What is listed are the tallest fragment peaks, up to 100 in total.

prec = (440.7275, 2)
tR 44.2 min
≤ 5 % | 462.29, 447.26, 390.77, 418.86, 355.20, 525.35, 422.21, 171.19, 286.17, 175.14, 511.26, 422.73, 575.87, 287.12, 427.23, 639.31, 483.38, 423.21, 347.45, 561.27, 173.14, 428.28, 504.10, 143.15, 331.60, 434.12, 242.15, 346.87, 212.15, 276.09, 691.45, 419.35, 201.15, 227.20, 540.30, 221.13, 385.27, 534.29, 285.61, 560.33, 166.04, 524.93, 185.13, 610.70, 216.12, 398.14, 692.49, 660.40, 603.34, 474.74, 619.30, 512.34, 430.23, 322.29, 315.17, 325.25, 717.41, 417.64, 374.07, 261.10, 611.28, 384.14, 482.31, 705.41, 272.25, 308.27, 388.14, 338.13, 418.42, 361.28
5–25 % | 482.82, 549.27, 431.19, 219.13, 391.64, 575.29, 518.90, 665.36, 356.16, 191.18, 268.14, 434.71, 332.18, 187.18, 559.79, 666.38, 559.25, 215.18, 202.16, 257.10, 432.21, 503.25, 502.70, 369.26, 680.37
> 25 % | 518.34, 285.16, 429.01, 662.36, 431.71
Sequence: AFLSDATR, 0.95
Molecular formula: C38H61N11O13
Monoisotopic mass: 879.4450 Da
Explained intensity: 20%
Bonds covered: 6 of 7
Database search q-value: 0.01
Protein match: FAD/NAD(P)-binding domain-containing protein (AB1Y20_016055, A0AB34K2N0)
Residues: 447-454
Organism: Prymnesium parvum
Order taken from the database: A1-F2
Labelled peaks: 175.14 [y1] | 191.18 [a2] | 201.15 [b2-18] | 219.13 [b2] | 276.09 [y2] | 332.18 [b3] | 419.35 [b4] | 431.71 [p-18^2] | 462.29 [y4] | 534.29 [b5] | 549.27 [y5] | 662.36 [y6]

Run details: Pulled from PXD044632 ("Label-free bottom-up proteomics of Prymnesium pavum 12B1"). The sample material stems from Prymnesium parvum. The sample: strain: 12B1; material: lyophilized cell pellet; extract: tryptic peptides (urea/SDS lysate). Proteins were digested with trypsin. The peptide ions were fragmented by CID; the mass spectrometer was Orbitrap Fusion. Fragment masses are of low resolution, good to about 0.5 m/z.